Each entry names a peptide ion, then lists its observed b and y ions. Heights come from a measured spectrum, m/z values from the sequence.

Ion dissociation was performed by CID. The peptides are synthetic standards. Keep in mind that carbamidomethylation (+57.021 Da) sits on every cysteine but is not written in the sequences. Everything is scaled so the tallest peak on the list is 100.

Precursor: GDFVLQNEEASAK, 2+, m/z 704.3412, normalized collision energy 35
218.150, 3 [y_2]
305.182, 15 [y_3]
320.124, 22 [b_3]
376.219, 9 [y_4]
419.193, 25 [b_4]
438.707, 1 [y_8++]
495.249, 4 [y_9++]
505.262, 13 [y_5]
532.277, 34 [b_5]
544.783, 6 [y_10++]
618.317, 17 [y_11++]
634.304, 11 [y_6]
660.335, 28 [b_6]
675.830, 5 [y_12++]
748.347, 57 [y_7]
774.378, 4 [b_7]
876.406, 80 [y_8]
903.421, 5 [b_8]
989.490, 100 [y_9]
1032.463, 8 [b_9]
1088.558, 14 [y_10]
1103.500, 16 [b_10]
1190.532, 7 [b_11]
1261.570, 8 [b_12]

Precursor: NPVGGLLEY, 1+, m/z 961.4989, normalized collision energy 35
311.124, 6 [y_2]
368.193, 1 [b_4]
424.208, 7 [y_3]
425.214, 4 [b_5]
537.292, 10 [y_4]
538.298, 30 [b_6]
594.313, 1 [y_5]
651.335, 62 [y_6]
750.403, 8 [y_7]
780.425, 100 [b_8]
847.456, 22 [y_8]

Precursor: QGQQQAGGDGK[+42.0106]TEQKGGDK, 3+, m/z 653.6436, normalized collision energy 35
314.146, 4 [b_3]
316.672, 1 [y_6++]
376.183, 7 [y_4]
431.717, 4 [y_8++]
442.204, 3 [b_4]
504.278, 3 [y_5]
516.770, 2 [y_9++]
545.280, 32 [y_10++]
549.252, 3 [b_11++]
602.794, 4 [y_11++]
631.305, 14 [y_12++]
632.336, 5 [y_6]
641.300, 14 [b_6]
659.815, 16 [y_13++]
695.334, 100 [y_14++]
759.363, 36 [y_15++]
761.379, 5 [y_7]
823.392, 16 [y_16++]
862.427, 13 [y_8]
870.370, 2 [b_9]
887.422, 9 [y_17++]
906.909, 10 [b_18++]
915.932, 5 [y_18++]
927.391, 3 [b_10]
1089.553, 2 [y_10]

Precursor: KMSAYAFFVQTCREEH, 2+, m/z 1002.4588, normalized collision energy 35
347.175, 2 [b_3]
414.162, 3 [y_3]
418.212, 2 [b_4]
570.263, 6 [y_4]
581.275, 7 [b_5]
603.272, 2 [y_9++]
652.312, 13 [b_6]
676.806, 3 [y_10++]
712.325, 3 [y_11++]
730.294, 10 [y_5]
793.856, 1 [y_12++]
795.881, 4 [b_13++]
799.381, 18 [b_7]
829.375, 7 [y_13++]
831.341, 24 [y_6]
860.403, 11 [b_14++]
872.891, 27 [y_14++]
924.924, 100 [b_15++]
938.411, 55 [y_15++]
946.449, 19 [b_8]
959.400, 44 [y_7]
1045.518, 22 [b_9]
1058.468, 33 [y_8]
1173.576, 12 [b_10]
1205.537, 48 [y_9]
1274.624, 7 [b_11]
1352.605, 48 [y_10]
1423.642, 35 [y_11]
1434.654, 4 [b_12]
1586.706, 12 [y_12]
1590.756, 7 [b_13]
1657.743, 3 [y_13]
1719.798, 8 [b_14]
1744.775, 4 [y_14]
1848.841, 16 [b_15]

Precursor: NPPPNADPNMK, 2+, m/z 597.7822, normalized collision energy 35
212.103, 2 [b_2]
309.156, 2 [b_3]
443.708, 1 [y_8++]
489.249, 32 [y_4]
492.234, 100 [y_9++]
540.761, 42 [y_10++]
604.276, 1 [y_5]
675.313, 1 [y_6]
706.315, 18 [b_7]
886.409, 6 [y_8]
983.461, 22 [y_9]

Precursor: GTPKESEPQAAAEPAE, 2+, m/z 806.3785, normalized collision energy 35
316.150, 50 [y_3]
445.193, 12 [y_4]
513.267, 1 [b_5]
516.230, 5 [y_5]
548.767, 1 [b_11++]
584.286, 2 [b_12++]
587.267, 10 [y_6]
600.299, 4 [b_6]
648.807, 15 [b_13++]
658.304, 9 [y_7]
697.333, 5 [b_14++]
727.344, 71 [y_14++]
729.341, 42 [b_7]
732.852, 38 [b_15++]
777.868, 2 [y_15++]
883.416, 56 [y_9]
954.453, 6 [b_9]
1012.458, 5 [y_10]
1025.490, 20 [b_10]
1096.527, 22 [b_11]
1099.490, 2 [y_11]
1167.564, 32 [b_12]
1228.533, 2 [y_12]
1296.607, 100 [b_13]

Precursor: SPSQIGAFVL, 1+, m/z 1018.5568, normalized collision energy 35
400.183, 3 [b_4]
513.267, 11 [b_5]
570.288, 3 [b_6]
619.381, 6 [y_6]
641.325, 11 [b_7]
747.440, 3 [y_7]
788.394, 43 [b_8]
834.472, 4 [y_8]
887.462, 100 [b_9]

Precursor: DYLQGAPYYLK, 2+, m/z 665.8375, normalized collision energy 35
260.197, 4 [y_2]
279.098, 26 [b_2]
342.192, 1 [y_5++]
377.710, 1 [y_6++]
392.182, 30 [b_3]
406.221, 4 [y_7++]
423.260, 4 [y_3]
470.250, 7 [y_8++]
520.240, 18 [b_4]
526.792, 44 [y_9++]
577.262, 8 [b_5]
586.324, 4 [y_4]
608.324, 5 [y_10++]
648.299, 44 [b_6]
683.376, 56 [y_5]
745.352, 2 [b_7]
754.413, 19 [y_6]
811.435, 100 [y_7]
908.415, 3 [b_8]
939.493, 45 [y_8]
1052.578, 10 [y_9]
1071.478, 5 [b_9]
1184.562, 7 [b_10]

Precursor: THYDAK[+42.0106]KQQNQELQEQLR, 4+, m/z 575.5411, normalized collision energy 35
175.119, 2 [y_1]
273.156, 1 [y_4++]
288.203, 6 [y_2]
337.185, 8 [y_5++]
379.677, 7 [b_6++]
393.727, 13 [y_6++]
416.262, 14 [y_3]
419.539, 6 [b_10+++]
443.725, 2 [b_7++]
458.248, 2 [y_7++]
462.225, 31 [b_11+++]
505.239, 93 [b_12+++]
507.754, 2 [b_8++]
517.204, 2 [b_4]
522.278, 4 [y_8++]
542.934, 50 [b_13+++]
545.304, 39 [y_4]
585.620, 4 [b_14+++]
588.241, 2 [b_5]
594.987, 1 [y_14+++]
628.805, 24 [b_10++]
671.320, 9 [b_16+++]
673.363, 58 [y_5]
687.684, 1 [y_16+++]
692.834, 7 [b_11++]
709.015, 13 [b_17+++]
733.370, 1 [y_17+++]
757.355, 100 [b_12++]
758.347, 26 [b_6]
771.405, 2 [y_12++]
786.447, 20 [y_6]
813.897, 24 [b_13++]
877.926, 8 [b_14++]
915.489, 6 [y_7]
942.448, 1 [b_15++]
1006.477, 1 [b_16++]